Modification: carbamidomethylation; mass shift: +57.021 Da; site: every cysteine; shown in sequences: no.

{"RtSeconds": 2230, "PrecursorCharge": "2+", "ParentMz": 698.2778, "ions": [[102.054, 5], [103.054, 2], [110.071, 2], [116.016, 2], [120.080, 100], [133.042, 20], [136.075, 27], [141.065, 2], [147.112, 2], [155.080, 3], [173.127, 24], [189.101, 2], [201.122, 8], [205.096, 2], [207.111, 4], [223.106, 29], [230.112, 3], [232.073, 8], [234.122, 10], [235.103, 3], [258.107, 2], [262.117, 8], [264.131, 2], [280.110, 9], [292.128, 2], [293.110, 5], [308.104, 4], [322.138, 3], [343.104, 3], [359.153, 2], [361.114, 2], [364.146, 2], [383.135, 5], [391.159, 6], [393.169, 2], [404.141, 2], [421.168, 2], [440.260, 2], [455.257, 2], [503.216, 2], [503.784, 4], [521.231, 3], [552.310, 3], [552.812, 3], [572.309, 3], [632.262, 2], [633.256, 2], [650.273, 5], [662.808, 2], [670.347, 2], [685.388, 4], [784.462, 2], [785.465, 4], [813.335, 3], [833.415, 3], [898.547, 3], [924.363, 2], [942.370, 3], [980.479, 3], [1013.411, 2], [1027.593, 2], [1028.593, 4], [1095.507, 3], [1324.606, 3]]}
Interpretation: FGSTQEYEACFG
Assignment confidence: almost certain
Formula: C61H82N14O22S
Precursor error: -2.7 ppm
Cleavages seen: 8 of 11
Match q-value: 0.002
Taxon: Homo sapiens
Precursor neutral mass: 1394.541 Da
Termini: one end was not made by the enzyme
Stretches of unproven order: F1-G2, T4-Q5, F11-G12
Peaks accounted for: imm. E (102.054), imm. F (120.080), imm. C(cam) (133.042), imm. Y (136.075), b2+ (205.096), y2+ (223.106), int. TQ (230.112), int. AC (232.073), int. QE (258.107), a3+ (264.131), int. CF-CO (280.110), b3+ (292.128), int. EY (293.110), int. CF (308.104), int. EAC-H2O (343.104), int. TQE (359.153), int. EAC (361.114), int. YEA (364.146), y3+ (383.135), int. QEY (421.168), b5-H2O+ (503.216), b5+ (521.231), b6-H2O+ (632.262), b6+ (650.273), b7+ (813.335), b8-H2O+ (924.363), b8+ (942.370), b9+ (1013.411)

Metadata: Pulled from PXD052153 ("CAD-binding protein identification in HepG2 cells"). Source species: Homo sapiens. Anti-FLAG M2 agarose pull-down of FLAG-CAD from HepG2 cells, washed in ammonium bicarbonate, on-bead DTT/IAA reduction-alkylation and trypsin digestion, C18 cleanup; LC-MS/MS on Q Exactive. Recorded for this sample: strain: HepG2; material: cell lysate; genotype: stable expression of FLAG-tagged CAD; treatment: pull-down with bait FLAG-CAD; extract: anti-FLAG M2 affinity purification, on-bead tryptic digest. Digestion enzyme: trypsin. The fragmentation method was HCD, and the measurements were made on Q Exactive.